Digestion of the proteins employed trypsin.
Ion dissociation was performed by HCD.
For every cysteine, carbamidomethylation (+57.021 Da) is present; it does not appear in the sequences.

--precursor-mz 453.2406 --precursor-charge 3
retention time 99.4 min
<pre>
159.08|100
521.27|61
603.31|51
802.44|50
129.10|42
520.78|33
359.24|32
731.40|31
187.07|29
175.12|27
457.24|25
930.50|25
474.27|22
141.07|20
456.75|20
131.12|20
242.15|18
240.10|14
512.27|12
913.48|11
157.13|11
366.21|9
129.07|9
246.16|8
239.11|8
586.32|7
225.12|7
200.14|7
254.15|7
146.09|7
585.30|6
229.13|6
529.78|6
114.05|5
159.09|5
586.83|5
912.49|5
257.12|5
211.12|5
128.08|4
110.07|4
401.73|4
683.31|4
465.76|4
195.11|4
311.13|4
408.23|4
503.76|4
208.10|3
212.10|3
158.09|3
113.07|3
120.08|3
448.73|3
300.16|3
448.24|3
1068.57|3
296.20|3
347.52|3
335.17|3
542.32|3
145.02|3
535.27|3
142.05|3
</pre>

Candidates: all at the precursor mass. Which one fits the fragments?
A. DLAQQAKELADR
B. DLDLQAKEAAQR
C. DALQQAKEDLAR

Answer: C
Count of matched b and y ions: 12 for A, 4 for B and 15 for C.

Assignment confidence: confident, 99%
Peak identities:
158.09  y1-NH3
159.08  a2
175.12  y1
187.07  b2
200.14  int. AK
229.13  y2-NH3
242.15  int. LQ
246.16  y2
257.12  int. QQ
300.16  b3
359.24  y3
366.21  y6++
401.73  y7++
456.75  y8-H2O++
457.24  y4-NH3
465.76  y8++
474.27  y4
520.78  y9-H2O++
521.27  y9-NH3++
529.78  y9++
585.30  y5-H2O
586.32  y10++
603.31  y5
731.40  y6
802.44  y7
912.49  y8-H2O
913.48  y8-NH3
930.50  y8